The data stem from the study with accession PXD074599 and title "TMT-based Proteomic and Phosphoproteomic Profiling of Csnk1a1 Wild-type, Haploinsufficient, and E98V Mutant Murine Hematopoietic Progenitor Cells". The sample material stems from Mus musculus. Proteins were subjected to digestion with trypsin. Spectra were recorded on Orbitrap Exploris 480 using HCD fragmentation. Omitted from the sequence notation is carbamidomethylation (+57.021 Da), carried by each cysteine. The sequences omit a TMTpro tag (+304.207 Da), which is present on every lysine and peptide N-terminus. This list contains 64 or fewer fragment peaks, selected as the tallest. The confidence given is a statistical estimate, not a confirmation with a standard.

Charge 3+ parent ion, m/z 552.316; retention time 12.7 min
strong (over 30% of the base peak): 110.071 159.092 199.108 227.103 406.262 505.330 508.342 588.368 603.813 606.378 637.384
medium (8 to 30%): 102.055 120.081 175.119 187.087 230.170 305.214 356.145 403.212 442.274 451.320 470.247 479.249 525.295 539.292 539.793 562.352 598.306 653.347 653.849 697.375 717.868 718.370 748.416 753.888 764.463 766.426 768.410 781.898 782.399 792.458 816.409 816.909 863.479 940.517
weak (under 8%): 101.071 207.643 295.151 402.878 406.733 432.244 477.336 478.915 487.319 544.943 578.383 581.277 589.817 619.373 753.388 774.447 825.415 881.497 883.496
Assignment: TVTWPEEGK
P(correct): 0.99
Calculated monoisotopic mass: 1653.9223 Da | Intensity explained: 56% | Cleavages seen: 8 of 8 | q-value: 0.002 | Protein match: Serine/threonine-protein phosphatase 1 regulatory subunit 10 (Ppp1r10, Q80W00)
Identified fragments: immonium W at 159.092 | b3 at 606.378 | y2 at 508.342 | y3 at 637.384 | b2 at 505.330 | b3-H2O at 588.368 | int(PE-CO) at 199.108 | int(PE) at 227.103 | b1 at 406.262 | y4 at 766.426 | y1 at 451.320 | tag ion at 305.214 | b4 at 792.458 | y5 at 863.479 | a4 at 764.463 | immonium E at 102.055 | y4-H2O at 748.416 | int(PEE) at 356.145 | y5++ at 432.244 | y3-H2O at 619.373 | a3 at 578.383 | b4-H2O at 774.447 | b2-H2O at 487.319 | a2 at 477.336